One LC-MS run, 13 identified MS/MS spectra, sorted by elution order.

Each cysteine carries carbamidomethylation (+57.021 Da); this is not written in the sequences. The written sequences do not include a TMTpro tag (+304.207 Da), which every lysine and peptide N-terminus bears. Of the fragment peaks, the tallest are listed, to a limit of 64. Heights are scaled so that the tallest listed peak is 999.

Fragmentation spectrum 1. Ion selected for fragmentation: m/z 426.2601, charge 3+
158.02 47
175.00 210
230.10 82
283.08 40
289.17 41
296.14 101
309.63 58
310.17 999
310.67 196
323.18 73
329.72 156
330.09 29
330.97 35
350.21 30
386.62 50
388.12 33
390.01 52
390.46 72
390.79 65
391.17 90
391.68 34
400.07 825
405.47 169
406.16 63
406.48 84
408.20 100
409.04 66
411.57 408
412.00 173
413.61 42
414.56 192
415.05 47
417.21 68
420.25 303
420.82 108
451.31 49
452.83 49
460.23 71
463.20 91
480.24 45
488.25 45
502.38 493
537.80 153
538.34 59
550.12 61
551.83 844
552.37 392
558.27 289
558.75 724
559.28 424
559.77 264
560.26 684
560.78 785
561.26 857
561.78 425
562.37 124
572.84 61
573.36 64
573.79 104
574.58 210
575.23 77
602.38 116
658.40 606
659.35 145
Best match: TGRPTSVVR (99%)
Elemental formula: C48[13C]7H98N16[15N]2O16 | Intensity explained: 38% | From protein: Putative ATP-dependent helicase (KY5_0529, A0A291Q215) | Measured neutral mass: 1275.758 Da
What each peak is: [(175.00, "y1"), (310.17, "b3^2"), (329.72, "y6^2"), (406.16, "b1"), (408.20, "y7^2"), (420.25, "precursor-H2O^3"), (452.83, "b6^2"), (460.23, "y4"), (463.20, "b2"), (502.38, "b7^2"), (551.83, "b8^2"), (561.26, "y5"), (602.38, "b3-NH3"), (658.40, "y6"), (659.35, "y6 13C")]

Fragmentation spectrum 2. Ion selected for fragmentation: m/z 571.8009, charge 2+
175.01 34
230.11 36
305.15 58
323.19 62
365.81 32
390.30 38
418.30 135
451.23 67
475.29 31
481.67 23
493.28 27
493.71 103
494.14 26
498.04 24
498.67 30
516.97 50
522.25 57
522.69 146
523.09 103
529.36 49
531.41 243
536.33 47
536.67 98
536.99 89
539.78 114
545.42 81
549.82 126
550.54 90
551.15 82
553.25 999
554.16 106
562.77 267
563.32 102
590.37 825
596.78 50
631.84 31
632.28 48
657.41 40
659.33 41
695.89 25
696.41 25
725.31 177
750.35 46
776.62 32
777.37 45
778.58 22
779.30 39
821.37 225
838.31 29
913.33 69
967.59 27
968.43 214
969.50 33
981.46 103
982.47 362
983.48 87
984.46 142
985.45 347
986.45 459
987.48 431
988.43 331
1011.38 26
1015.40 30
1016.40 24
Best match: LGDCAFR (99%)
Elemental formula: C43[13C]7H80N12[15N]2O14S | Intensity explained: 40% | From protein: DUF4097 domain-containing protein (KY5_5708, A0A291QGT9) | Measured neutral mass: 1141.587 Da
What each peak is: [(175.01, "y1"), (305.15, "y2-NH3"), (390.30, "a1"), (418.30, "b1"), (475.29, "b2"), (553.25, "y4"), (554.16, "y4 13C"), (562.77, "precursor-H2O^2"), (590.37, "b3"), (725.31, "y6"), (750.35, "b4"), (821.37, "b5"), (968.43, "b6"), (969.50, "b6 13C")]

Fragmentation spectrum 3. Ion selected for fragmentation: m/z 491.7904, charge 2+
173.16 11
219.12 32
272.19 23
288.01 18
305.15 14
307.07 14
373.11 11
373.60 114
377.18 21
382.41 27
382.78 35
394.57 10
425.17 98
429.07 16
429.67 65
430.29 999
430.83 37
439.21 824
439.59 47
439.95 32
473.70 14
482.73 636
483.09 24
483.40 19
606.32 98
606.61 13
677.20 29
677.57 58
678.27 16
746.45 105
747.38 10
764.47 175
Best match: STIASLS (90%)
Elemental formula: C36[13C]7H76N8[15N]2O15 | Intensity explained: 31% | From protein: Phosphate-binding protein (KY5_3809, A0A291QBG6) | Measured neutral mass: 981.566 Da
What each peak is: [(219.12, "y2"), (377.18, "y4"), (482.73, "precursor-H2O^2"), (606.32, "b3"), (677.57, "b4"), (746.45, "b5-H2O"), (747.38, "b5-H2O 13C"), (764.47, "b5")]

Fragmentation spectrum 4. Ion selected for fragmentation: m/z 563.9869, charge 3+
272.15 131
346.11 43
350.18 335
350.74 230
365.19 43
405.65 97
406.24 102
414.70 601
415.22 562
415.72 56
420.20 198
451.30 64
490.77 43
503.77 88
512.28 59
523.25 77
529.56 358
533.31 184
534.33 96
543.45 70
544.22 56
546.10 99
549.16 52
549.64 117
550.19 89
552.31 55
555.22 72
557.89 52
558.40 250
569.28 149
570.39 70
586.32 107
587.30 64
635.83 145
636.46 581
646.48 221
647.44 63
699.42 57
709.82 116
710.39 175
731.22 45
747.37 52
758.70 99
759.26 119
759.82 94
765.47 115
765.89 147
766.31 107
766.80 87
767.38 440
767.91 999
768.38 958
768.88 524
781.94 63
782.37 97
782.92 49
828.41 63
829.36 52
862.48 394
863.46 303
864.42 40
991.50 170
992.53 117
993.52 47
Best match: DIITDELGTRPR (99%)
Elemental formula: C66[13C]7H125N19[15N]2O24 | Intensity explained: 30% | From protein: Polysaccharide deacetylase (KY5_1599, A0A291Q565) | Measured neutral mass: 1688.939 Da
What each peak is: [(272.15, "y2"), (350.18, "y6^2"), (414.70, "y7^2"), (420.20, "b1"), (512.28, "y4-NH3"), (533.31, "b2"), (569.28, "y5-NH3"), (586.32, "y5"), (635.83, "y11^2"), (646.48, "b3"), (647.44, "b3 13C"), (699.42, "y6"), (710.39, "b10^2"), (747.37, "b4"), (758.70, "b11^2"), (828.41, "y7"), (862.48, "b5"), (991.50, "b6"), (992.53, "b6 13C")]

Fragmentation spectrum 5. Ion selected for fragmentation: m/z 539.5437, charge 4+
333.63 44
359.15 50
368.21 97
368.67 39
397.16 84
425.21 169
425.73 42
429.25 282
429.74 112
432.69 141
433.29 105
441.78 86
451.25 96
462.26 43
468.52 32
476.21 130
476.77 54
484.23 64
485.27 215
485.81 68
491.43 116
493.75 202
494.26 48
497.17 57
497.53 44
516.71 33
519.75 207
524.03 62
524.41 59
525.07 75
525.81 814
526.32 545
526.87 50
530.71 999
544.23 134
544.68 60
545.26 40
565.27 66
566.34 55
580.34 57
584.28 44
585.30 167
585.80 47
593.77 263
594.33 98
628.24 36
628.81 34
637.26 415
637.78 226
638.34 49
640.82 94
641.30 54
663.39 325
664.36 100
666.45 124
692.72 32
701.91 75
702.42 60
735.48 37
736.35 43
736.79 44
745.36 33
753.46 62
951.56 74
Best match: LFTSESVTEGHPDK (99%)
Elemental formula: C83[13C]14H153N19[15N]4O31 | Intensity explained: 39% | From protein: S-adenosylmethionine synthase (metK, A0ABY3WMX8) | Measured neutral mass: 2154.146 Da
What each peak is: [(429.25, "y5^2"), (433.29, "y1-H2O"), (451.25, "y1"), (493.75, "y6^2"), (525.81, "b7-H2O^2"), (544.23, "y7^2"), (565.27, "b2"), (593.77, "y8^2"), (637.26, "y9^2"), (640.82, "b9-H2O^2"), (663.39, "y3"), (664.36, "y3 13C"), (666.45, "b3"), (701.91, "y10^2"), (735.48, "b4-H2O"), (745.36, "y11^2"), (753.46, "b4")]

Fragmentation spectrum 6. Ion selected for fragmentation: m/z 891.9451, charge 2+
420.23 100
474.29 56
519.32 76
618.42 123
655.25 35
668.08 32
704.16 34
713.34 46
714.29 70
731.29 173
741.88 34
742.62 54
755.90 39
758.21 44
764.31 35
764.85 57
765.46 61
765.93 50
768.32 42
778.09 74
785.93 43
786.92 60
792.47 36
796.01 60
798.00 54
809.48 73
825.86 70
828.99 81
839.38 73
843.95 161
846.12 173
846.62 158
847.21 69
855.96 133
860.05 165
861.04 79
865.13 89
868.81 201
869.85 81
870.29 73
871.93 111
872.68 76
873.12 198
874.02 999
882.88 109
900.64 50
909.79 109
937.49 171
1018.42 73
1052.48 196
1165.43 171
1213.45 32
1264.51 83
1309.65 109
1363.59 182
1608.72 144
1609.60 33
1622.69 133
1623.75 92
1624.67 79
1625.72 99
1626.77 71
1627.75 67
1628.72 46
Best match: DVVFGDDQEALDR (99%)
Elemental formula: C70[13C]7H120N18[15N]2O28 | Intensity explained: 30% | From protein: Malonyl CoA-acyl carrier protein transacylase (KY5_7334, A0A291QLB3) | Measured neutral mass: 1781.876 Da
What each peak is: [(420.23, "b1"), (474.29, "y4"), (519.32, "b2"), (618.42, "b3"), (713.34, "y6-H2O"), (714.29, "y6-NH3"), (731.29, "y6"), (765.46, "b4"), (882.88, "precursor-H2O^2"), (937.49, "b6"), (1018.42, "y9"), (1052.48, "b7"), (1165.43, "y10"), (1264.51, "y11"), (1309.65, "b9"), (1363.59, "y12"), (1608.72, "b12"), (1609.60, "b12 13C")]

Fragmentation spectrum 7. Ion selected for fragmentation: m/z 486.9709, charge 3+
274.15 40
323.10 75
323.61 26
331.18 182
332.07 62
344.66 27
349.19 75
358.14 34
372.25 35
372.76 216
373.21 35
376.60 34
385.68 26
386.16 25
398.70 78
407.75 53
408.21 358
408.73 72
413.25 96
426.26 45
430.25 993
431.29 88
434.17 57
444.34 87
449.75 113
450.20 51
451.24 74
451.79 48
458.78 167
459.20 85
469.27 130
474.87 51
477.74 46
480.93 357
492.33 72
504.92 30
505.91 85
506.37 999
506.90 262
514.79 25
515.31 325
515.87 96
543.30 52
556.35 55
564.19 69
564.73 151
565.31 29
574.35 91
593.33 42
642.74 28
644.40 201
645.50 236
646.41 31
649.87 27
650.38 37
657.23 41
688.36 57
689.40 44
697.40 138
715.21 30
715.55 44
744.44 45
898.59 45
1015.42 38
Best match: LGVAVATIPGTR (99%)
Elemental formula: C59[13C]7H116N16[15N]2O18 | Intensity explained: 58% | From protein: Aldo-keto reductase (KY5_0368, A0A291Q1L5) | Measured neutral mass: 1457.891 Da
What each peak is: [(372.76, "b5^2"), (407.75, "y8^2"), (413.25, "y4-NH3"), (430.25, "y4"), (431.29, "y4 13C"), (449.75, "b7-H2O^2"), (458.78, "b7^2"), (480.93, "precursor-H2O^3"), (506.37, "b8-H2O^2"), (515.31, "b8^2"), (543.30, "y5"), (556.35, "b3-H2O"), (574.35, "b3"), (644.40, "y6"), (645.50, "b4"), (646.41, "b4 13C"), (697.40, "y7-H2O"), (715.55, "y7"), (744.44, "b5")]

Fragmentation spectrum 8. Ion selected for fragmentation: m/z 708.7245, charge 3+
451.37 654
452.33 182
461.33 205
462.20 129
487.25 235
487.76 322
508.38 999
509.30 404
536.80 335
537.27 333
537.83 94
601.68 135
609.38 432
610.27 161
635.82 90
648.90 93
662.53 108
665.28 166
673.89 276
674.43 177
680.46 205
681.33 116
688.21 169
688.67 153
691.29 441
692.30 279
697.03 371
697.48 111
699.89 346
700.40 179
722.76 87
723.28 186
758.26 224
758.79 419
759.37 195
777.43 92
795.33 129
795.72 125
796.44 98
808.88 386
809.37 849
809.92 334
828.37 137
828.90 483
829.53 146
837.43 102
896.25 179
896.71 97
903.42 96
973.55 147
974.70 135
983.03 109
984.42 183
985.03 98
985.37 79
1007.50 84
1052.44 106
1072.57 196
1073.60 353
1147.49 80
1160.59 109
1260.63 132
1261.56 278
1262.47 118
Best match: GVPCIAAVEQDATGK (99%)
Elemental formula: C79[13C]14H156N20[15N]4O29S | Intensity explained: 43% | From protein: Ketol-acid reductoisomerase (NADP(+)) (ilvC, A0A291QG73) | Measured neutral mass: 2123.152 Da
What each peak is: [(451.37, "y1"), (452.33, "y1 13C"), (461.33, "b2"), (487.76, "b7^2"), (508.38, "y2"), (509.30, "y2 13C"), (536.80, "b8^2"), (601.68, "b9^2"), (609.38, "y3"), (610.27, "y3 13C"), (680.46, "y4"), (681.33, "y4 13C"), (700.40, "b4-H2O"), (758.79, "b12^2"), (777.43, "y5-H2O"), (795.33, "y5"), (809.37, "b13^2"), (837.43, "b14^2"), (973.55, "b7"), (1072.57, "b8")]

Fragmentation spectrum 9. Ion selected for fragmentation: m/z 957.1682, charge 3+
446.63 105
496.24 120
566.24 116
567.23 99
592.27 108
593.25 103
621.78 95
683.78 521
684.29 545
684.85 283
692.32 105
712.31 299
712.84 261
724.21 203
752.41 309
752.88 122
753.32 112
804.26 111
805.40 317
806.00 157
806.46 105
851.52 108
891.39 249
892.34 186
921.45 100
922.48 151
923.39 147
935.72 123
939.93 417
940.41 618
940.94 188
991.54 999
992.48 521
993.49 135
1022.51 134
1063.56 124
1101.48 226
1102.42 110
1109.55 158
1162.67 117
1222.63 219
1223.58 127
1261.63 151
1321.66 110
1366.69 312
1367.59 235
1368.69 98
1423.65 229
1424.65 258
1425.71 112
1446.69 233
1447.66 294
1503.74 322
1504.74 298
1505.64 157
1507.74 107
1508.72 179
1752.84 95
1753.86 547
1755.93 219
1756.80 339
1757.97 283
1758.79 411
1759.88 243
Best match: FTGPQGVPTAWGPPAPIASGGNAASTR (90%)
Elemental formula: C122[13C]7H198N34[15N]2O38 | Intensity explained: 41% | From protein: Peptidase M6-like domain-containing protein (KY5_8028c, A0A291QND1) | Measured neutral mass: 2868.483 Da
What each peak is: [(592.27, "b3-H2O"), (684.29, "y15^2"), (712.31, "y16^2"), (752.41, "b12^2"), (805.40, "y17^2"), (891.39, "y10"), (940.41, "y20^2"), (991.54, "b7"), (992.48, "b7 13C"), (1101.48, "y12"), (1102.42, "y12 13C"), (1366.69, "y15"), (1367.59, "y15 13C"), (1423.65, "y16"), (1446.69, "b11"), (1503.74, "b12"), (1504.74, "b12 13C")]

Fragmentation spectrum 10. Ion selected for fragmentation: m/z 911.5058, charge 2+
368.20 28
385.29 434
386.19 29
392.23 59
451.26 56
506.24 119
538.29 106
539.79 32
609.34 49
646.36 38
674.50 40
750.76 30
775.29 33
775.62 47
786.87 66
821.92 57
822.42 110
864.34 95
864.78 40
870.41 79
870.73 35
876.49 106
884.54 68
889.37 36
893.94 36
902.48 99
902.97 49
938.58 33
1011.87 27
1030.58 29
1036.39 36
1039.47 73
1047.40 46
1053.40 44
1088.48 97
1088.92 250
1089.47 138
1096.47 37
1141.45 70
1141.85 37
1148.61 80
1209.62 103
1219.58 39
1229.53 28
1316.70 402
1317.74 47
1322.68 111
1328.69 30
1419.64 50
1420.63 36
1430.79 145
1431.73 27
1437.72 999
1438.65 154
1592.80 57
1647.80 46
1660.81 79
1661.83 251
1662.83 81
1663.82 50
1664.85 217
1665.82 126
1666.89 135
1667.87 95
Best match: SNPATYTGLLDPIR (99%)
Elemental formula: C75[13C]7H133N19[15N]2O25 | Intensity explained: 53% | Measured neutral mass: 1820.997 Da
What each peak is: [(368.20, "y3-NH3"), (385.29, "y3"), (386.19, "y3 13C"), (392.23, "b1"), (506.24, "b2"), (646.36, "a4"), (674.50, "b4"), (775.29, "b5"), (884.54, "y8"), (902.48, "precursor-H2O^2"), (938.58, "b6"), (1030.58, "y9-NH3"), (1039.47, "b7"), (1096.47, "b8"), (1148.61, "y10"), (1209.62, "b9"), (1219.58, "y11"), (1316.70, "y12"), (1317.74, "y12 13C"), (1322.68, "b10"), (1419.64, "b11-H2O"), (1430.79, "y13"), (1431.73, "y13 13C"), (1437.72, "b11"), (1438.65, "b11 13C"), (1647.80, "b13")]

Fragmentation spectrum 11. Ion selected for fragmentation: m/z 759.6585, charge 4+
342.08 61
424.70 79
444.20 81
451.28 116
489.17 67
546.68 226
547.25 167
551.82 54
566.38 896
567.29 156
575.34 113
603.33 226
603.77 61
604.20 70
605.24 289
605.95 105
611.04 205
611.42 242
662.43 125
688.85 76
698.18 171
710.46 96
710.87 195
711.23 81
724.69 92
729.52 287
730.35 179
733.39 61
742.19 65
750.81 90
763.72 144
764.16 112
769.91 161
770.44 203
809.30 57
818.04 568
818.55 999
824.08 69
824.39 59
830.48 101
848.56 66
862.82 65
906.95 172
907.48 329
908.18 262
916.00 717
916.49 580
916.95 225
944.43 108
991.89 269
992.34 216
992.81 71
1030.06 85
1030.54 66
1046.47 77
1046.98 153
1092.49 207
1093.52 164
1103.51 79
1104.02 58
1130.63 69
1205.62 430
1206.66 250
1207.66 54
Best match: QAASWEDLPEDIKNTYDK (99%)
Elemental formula: C117[13C]21H214N26[15N]6O43 | Intensity explained: 36% | From protein: Iron-sulfur cluster assembly protein SufB (KY5_1846c, A0A291Q605) | Measured neutral mass: 3034.605 Da
What each peak is: [(451.28, "y1"), (566.38, "y2"), (567.29, "y2 13C"), (575.34, "b3"), (611.42, "y10^3"), (662.43, "b4"), (688.85, "y6^2"), (729.52, "y3"), (848.56, "b5"), (916.00, "y10^2"), (944.43, "y5"), (1030.06, "y12^2"), (1046.98, "b13^2"), (1092.49, "b7"), (1093.52, "b7 13C"), (1103.51, "b14^2"), (1205.62, "b8"), (1206.66, "b8 13C")]

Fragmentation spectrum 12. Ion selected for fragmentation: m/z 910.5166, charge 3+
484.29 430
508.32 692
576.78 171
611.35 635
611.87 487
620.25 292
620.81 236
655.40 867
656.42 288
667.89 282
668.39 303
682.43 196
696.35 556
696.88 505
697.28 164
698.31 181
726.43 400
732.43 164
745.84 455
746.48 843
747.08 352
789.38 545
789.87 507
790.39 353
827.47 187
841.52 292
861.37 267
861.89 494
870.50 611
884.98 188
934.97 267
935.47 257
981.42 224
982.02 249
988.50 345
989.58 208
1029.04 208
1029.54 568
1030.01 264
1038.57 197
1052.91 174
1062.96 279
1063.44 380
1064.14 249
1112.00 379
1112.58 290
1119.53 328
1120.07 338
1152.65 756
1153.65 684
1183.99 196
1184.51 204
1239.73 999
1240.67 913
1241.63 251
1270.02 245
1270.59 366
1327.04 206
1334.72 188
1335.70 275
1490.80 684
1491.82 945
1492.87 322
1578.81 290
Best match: LTYGPASNLLGVSPDLTAFGK (90%)
Elemental formula: C113[13C]14H203N25[15N]4O36 | Intensity explained: 40% | From protein: glutamate-1-semialdehyde 2,1-aminomutase (KY5_4566, A0A291QDM9) | Measured neutral mass: 2728.528 Da
What each peak is: [(508.32, "y2"), (576.78, "y8^2"), (620.25, "y9^2"), (655.40, "y3"), (656.42, "y3 13C"), (667.89, "b10^2"), (682.43, "b3"), (696.35, "b11^2"), (698.31, "y11^2"), (726.43, "y4"), (745.84, "b12^2"), (789.38, "b13^2"), (827.47, "y5"), (1029.04, "b18-H2O^2"), (1112.00, "b19^2"), (1152.65, "y8"), (1153.65, "y8 13C"), (1239.73, "y9"), (1240.67, "y9 13C"), (1334.72, "b10"), (1490.80, "b12")]

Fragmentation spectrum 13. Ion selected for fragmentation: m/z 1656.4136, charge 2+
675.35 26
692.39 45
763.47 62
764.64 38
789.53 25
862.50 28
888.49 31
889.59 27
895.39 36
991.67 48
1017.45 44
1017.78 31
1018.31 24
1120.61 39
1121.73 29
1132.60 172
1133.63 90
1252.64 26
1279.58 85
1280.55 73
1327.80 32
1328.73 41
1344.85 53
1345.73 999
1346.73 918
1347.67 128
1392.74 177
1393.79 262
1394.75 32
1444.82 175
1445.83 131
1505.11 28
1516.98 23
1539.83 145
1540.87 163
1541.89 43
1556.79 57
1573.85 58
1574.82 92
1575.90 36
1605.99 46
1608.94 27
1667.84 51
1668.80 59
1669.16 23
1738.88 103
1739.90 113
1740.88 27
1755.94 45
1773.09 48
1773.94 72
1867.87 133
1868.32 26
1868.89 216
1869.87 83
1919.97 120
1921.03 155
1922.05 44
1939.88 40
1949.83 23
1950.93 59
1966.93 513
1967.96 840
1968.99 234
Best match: AVSLNVEDFIFQAEVPQEEVAQIK (90%)
Elemental formula: C138[13C]14H241N31[15N]4O46 | Intensity explained: 65% | From protein: Transcription termination/antitermination protein NusG (nusG, A0A291QE65) | Measured neutral mass: 3310.813 Da
What each peak is: [(692.39, "y3"), (763.47, "y4"), (764.64, "y4 13C"), (789.53, "b5"), (862.50, "y5"), (888.49, "b6"), (991.67, "y6"), (1120.61, "y7"), (1121.73, "y7 13C"), (1132.60, "b8"), (1133.63, "b8 13C"), (1279.58, "b9"), (1280.55, "b9 13C"), (1327.80, "y9-H2O"), (1328.73, "y9-NH3"), (1345.73, "y9"), (1346.73, "y9 13C"), (1392.74, "b10"), (1444.82, "y10"), (1445.83, "y10 13C"), (1539.83, "b11"), (1540.87, "b11 13C"), (1556.79, "y11-NH3"), (1573.85, "y11"), (1667.84, "b12"), (1668.80, "b12 13C"), (1738.88, "b13"), (1739.90, "b13 13C"), (1755.94, "y13-NH3"), (1867.87, "b14"), (1919.97, "y14"), (1921.03, "y14 13C"), (1966.93, "b15")]

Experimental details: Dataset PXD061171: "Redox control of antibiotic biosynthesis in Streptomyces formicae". The sample was taken from Streptomyces formicae. Sample details: material: whole-cell biomass; medium: SFM agar; time: 5 days growth. Protein digestion was performed with trypsin. Peptides were fragmented with CID and the spectra were recorded on Orbitrap Eclipse. Fragment m/z values are accurate only to about 0.5.